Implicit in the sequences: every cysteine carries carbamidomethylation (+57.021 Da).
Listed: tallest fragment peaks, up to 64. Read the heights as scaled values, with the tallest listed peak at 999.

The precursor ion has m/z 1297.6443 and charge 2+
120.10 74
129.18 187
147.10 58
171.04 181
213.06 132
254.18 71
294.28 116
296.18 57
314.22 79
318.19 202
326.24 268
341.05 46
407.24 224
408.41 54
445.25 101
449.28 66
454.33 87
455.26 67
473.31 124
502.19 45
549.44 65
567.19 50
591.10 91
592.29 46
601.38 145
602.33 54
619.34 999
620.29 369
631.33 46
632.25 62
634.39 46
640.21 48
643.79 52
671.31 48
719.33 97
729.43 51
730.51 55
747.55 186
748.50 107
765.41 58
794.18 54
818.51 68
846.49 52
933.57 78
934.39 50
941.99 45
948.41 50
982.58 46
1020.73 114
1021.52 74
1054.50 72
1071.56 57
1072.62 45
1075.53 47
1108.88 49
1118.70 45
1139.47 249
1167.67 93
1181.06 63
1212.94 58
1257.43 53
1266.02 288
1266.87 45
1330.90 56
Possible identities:
  VAM(+15.99)PSEYNKVEYFSSVKPDLFK: 99%
Molecular formula: C120H180N26O36S
Calculated mass: 2593.2774 Da
Intensity explained: 55%
Bonds covered: 13 of 21
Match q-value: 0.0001
Order not fixed by the main ion series: V1-A2, P4-S5, Y7-Y12, P18-D19
Ion assignments:
y5 619.34
y5 M+1 620.29
y19++ 1139.47
y3 407.24
b3 318.19
y1-H2O 129.18
y6 747.55
b2 171.04
y5-H2O 601.38
y2 294.28
y9 1020.73
y6 M+1 748.50
y10 1167.67
y8 933.57
Imm-F 120.10
y1 147.10
y3 M+1 408.41
y7 846.49
y6-H2O 729.43
y8 M+1 934.39
y16++ 982.58
b6 631.33
b5 502.19

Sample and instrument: The sample is from Salmonella phage SPN3US. Sample conditions: material: cells; medium: M9CA medium with glucose. Proteins were cut into peptides with trypsin. Instrument for these spectra: Orbitrap Fusion Lumos. Fragment m/z values are accurate only to about 0.5.